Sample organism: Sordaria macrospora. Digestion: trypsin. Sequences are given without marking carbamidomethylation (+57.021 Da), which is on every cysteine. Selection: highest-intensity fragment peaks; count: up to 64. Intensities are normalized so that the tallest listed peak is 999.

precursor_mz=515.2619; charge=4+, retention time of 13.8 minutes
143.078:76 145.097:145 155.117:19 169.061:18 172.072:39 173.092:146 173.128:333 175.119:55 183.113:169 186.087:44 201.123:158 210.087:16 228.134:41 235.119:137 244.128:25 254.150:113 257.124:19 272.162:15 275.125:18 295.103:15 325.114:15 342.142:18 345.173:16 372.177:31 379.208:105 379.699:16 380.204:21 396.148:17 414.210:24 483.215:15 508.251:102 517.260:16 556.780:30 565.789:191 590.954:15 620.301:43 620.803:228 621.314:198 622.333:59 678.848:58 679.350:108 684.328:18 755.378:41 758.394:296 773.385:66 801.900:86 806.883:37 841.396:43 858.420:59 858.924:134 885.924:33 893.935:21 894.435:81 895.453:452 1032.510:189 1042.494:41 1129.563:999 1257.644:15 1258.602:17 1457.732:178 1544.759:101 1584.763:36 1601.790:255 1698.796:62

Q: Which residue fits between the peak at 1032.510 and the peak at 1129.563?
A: For a gap of 97.053, the match is proline (P), with residue mass 97.053.

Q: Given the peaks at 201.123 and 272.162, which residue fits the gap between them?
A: The separation is 71.039, consistent with alanine (A) at residue mass 71.037.

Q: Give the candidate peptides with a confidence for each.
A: VTAANGSTVQPHHHLEGFR
Confidence: 0.99
Next best: none found

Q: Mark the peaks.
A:
m/z 175.12: y1 +R
m/z 379.21: y3 +GF
m/z 508.25: y4 +E
m/z 758.39: y6 +HL
m/z 379.70: y6(2+)
m/z 895.45: y7 +H
m/z 1032.51: y8 +H
m/z 1129.56: y9 +P
m/z 678.85: y11(2+) +VQ
m/z 1457.73: y12 +T
m/z 1544.76: y13 +S
m/z 1601.79: y14 +G
m/z 858.42: y15(2+) +N
m/z 893.94: y16(2+) +A
m/z 201.12: b2 +VT
m/z 272.16: b3 +A
m/z 620.80: y10-17(2+)
m/z 1584.76: y14-17
m/z 1698.80: y15-17
m/z 183.11: b2-18
m/z 254.15: b3-18
m/z 684.33: b8-18
m/z 173.13: a2
m/z 145.10: internal TA-28
m/z 172.07: internal NG
m/z 173.09: internal TA
m/z 186.09: internal AN
m/z 228.13: internal VQ
m/z 235.12: internal PH
m/z 244.13: internal TAA
m/z 257.12: internal AAN
m/z 275.13: internal HH
m/z 372.18: internal PHH

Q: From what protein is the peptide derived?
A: Catalase (SMACR_04557, A0A8S8ZIV8), residues 624 to 642.

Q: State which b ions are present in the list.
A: b2 and b3.

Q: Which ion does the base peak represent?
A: Peak m/z 1129.563 -> y9: the last 9 residues (PHHHLEGFR), charge 1+.

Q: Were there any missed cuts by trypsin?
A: Zero.